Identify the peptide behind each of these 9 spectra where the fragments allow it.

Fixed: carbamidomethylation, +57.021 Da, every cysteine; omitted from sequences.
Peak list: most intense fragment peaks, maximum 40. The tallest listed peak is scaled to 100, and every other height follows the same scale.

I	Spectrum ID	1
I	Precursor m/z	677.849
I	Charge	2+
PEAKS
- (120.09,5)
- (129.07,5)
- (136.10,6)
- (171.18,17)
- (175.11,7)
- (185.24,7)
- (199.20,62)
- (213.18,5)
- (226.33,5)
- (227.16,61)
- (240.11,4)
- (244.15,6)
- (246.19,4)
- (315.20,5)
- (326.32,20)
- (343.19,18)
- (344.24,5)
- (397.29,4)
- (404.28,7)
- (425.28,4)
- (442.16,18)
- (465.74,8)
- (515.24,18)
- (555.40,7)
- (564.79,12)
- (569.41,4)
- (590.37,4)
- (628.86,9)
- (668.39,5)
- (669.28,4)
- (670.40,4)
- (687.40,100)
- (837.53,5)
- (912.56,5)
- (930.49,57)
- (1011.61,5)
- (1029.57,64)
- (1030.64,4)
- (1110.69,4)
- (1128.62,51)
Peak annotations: y1 (175.11), y3 (404.28), y4 (590.37), y5 (687.40), y6 (930.49), y6²⁺ (465.74), y7 (1029.57), y7²⁺ (515.24), y8 (1128.62), y8²⁺ (564.79), b2 (227.16), b3 (326.32), b4 (425.28), b5 (668.39), y6-H2O (912.56), y7-H2O (1011.61), y8-H2O (1110.69), a2 (199.20), a4 (397.29), y7 13C (1030.64)
Top hit: LLVVY(+79.97)PWTQR, almost certain
Molecular formula: C62H96N15O17P | Calculated mass: 1353.6846 Da

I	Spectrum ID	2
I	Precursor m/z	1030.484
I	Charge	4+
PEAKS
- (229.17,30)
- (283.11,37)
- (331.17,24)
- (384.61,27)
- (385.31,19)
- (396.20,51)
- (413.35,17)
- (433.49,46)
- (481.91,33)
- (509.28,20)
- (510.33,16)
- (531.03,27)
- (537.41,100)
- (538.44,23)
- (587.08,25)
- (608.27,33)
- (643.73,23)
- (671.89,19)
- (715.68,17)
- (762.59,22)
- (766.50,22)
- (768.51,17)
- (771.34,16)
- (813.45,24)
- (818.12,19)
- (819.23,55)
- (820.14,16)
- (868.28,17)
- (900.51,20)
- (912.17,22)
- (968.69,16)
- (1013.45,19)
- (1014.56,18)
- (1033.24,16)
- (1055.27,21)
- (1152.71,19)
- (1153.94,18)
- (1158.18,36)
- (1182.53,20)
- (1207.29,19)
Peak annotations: none made
Top hit: no confident match

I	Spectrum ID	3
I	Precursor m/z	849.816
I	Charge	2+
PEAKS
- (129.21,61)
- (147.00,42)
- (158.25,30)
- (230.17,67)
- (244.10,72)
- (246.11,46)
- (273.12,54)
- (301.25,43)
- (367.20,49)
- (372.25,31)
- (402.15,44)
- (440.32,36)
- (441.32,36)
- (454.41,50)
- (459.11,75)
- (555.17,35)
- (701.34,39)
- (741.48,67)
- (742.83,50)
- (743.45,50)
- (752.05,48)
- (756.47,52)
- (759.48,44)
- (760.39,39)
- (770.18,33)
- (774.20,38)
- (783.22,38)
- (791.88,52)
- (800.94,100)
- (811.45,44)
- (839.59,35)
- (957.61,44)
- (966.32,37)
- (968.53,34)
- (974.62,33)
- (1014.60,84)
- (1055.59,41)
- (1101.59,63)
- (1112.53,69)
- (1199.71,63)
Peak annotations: y1 (147.00), y2 (246.11), b3 (273.12), b4 (402.15), y4-H3PO4 (372.25), y5-H3PO4 (459.11), y11-H3PO4 (1112.53), prec-H3PO4²⁺ (800.94)
Top hit: TGNESGSNLS(+79.97)DSGS(+79.97)VK, about even / TGNESGSNLS(+79.97)DS(+79.97)GSVK, less likely / TGNESGSNLSDS(+79.97)GS(+79.97)VK, less likely / TGNESGS(+79.97)NLSDSGS(+79.97)VK, less likely
Source protein: CAP-Gly domain-containing linker protein 2 (CLIP2, Q9UDT6) | Protein's organism: Homo sapiens

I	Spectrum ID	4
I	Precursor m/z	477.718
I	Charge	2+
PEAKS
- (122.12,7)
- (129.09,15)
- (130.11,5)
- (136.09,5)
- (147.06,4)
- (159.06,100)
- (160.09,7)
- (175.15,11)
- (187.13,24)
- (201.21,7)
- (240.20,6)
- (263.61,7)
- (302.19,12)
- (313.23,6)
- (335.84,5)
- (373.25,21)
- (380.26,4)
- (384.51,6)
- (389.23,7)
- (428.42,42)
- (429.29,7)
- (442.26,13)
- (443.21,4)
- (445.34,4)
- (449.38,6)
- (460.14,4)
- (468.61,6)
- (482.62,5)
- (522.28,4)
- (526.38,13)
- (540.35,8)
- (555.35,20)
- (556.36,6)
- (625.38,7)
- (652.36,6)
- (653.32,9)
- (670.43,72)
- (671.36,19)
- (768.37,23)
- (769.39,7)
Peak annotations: y1 (175.15), y3 (373.25), y4 (540.35), y5 (653.32), y6 (768.37), b2 (187.13), b3 (302.19), y4-H3PO4 (442.26), y4-H2O (522.28), y5-H3PO4 (555.35), y6-H3PO4 (670.43), y6-H3PO4²⁺ (335.84), a2 (159.06), prec-H3PO4²⁺ (428.42), y4-H3PO4 13C (443.21), y5-H3PO4 13C (556.36), y6-H3PO4 13C (671.36)
Top hit: SVDIS(+79.97)PTR, almost certain
Molecular formula: C36H64N11O17P | Calculated mass: 953.4219 Da | Source protein: FERM domain-containing protein 4A (FRMD4A, Q9P2Q2) | Protein's organism: Homo sapiens

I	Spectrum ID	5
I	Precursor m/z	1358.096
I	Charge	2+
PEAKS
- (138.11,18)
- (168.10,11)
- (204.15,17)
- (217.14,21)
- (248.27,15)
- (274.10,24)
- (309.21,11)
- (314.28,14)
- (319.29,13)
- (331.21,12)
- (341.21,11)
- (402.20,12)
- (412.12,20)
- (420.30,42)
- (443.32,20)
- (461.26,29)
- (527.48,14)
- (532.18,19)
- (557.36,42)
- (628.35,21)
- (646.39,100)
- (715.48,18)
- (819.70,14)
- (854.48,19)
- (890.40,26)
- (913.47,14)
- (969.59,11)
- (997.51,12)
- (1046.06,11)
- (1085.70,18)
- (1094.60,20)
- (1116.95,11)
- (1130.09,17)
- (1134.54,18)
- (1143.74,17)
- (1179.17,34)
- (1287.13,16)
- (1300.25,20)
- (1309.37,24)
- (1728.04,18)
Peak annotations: none made
Top hit: unknown

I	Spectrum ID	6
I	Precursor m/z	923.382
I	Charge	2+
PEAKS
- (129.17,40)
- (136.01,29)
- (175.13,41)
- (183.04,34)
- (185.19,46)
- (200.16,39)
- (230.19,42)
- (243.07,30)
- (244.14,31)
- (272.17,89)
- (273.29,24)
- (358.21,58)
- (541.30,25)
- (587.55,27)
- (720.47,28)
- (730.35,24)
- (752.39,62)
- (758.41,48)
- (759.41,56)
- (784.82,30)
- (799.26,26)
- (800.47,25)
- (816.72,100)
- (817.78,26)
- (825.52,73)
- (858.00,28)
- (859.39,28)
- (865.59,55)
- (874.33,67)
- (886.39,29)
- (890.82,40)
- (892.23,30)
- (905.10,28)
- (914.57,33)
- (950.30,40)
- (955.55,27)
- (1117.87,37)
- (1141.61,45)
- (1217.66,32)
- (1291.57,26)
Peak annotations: none made
Top hit: no reliable match

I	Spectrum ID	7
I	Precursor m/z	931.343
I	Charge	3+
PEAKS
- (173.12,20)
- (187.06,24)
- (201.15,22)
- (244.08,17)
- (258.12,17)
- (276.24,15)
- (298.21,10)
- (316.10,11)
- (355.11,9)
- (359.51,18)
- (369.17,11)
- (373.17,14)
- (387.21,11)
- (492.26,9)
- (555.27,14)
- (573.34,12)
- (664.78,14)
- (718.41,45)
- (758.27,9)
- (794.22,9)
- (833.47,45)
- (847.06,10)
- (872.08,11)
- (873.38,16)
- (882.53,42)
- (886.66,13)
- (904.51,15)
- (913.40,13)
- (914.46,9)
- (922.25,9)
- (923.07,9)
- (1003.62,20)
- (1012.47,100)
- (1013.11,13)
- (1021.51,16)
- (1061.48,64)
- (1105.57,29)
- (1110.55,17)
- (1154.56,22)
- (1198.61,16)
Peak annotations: none made
Top hit: unidentified

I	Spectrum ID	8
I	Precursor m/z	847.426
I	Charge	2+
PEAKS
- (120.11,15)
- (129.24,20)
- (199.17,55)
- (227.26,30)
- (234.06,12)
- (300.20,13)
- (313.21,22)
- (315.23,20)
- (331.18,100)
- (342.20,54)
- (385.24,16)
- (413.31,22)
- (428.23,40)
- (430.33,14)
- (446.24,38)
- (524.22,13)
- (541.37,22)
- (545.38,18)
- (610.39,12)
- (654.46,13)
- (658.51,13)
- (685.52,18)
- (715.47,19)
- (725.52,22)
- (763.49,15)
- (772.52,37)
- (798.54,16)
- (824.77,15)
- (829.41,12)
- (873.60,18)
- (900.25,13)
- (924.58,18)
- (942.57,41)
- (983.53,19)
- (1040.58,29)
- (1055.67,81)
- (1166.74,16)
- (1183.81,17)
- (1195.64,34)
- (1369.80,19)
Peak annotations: y3 (331.18), y4 (446.24), y5 (545.38), y6 (658.51), y7 (715.47), y8 (772.52), y9 (873.60), y10 (1040.58), b2 (227.26), b3 (342.20), b4 (413.31), b5 (541.37), b6 (654.46), y1-H2O (129.24), y3-H2O (313.21), y10-H3PO4 (942.57), y11-H3PO4 (1055.67), y12-H3PO4 (1183.81), y14-H3PO4 (1369.80), y14-H3PO4²⁺ (685.52), b5-NH3 (524.22), a2 (199.17), a4 (385.24), y4-H2O or y9-H2O²⁺ (428.23), prec-H3PO4²⁺ (798.54)
Top hit: LLDAQLS(+79.97)TGGIVDPSK, almost certain
Molecular formula: C70H121N18O28P | Calculated mass: 1692.8335 Da | Source protein: Plectin (PLEC, Q15149) | Protein's organism: Homo sapiens

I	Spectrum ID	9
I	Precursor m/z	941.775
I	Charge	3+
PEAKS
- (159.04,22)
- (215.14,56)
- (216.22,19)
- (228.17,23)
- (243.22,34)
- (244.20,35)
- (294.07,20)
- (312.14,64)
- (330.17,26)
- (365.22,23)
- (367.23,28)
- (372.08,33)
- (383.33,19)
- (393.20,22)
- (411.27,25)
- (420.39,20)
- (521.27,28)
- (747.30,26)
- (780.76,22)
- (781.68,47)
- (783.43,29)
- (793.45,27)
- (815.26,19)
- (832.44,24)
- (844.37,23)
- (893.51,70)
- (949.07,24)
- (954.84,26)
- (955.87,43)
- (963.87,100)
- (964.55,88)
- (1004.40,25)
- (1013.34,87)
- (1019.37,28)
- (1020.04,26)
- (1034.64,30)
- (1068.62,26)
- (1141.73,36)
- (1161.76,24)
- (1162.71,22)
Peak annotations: none made
Top hit: unknown

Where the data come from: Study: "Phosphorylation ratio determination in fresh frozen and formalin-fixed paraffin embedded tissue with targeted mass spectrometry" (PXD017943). Sample source (organism): Homo sapiens. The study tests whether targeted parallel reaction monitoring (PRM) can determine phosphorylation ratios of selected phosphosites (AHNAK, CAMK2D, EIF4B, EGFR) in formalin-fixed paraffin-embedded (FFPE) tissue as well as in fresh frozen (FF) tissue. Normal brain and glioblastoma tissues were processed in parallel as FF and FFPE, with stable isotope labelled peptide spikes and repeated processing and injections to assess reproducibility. The experiment used Orbitrap Fusion Lumos as its mass spectrometer. MS2 resolution: low (0.5 m/z tolerance).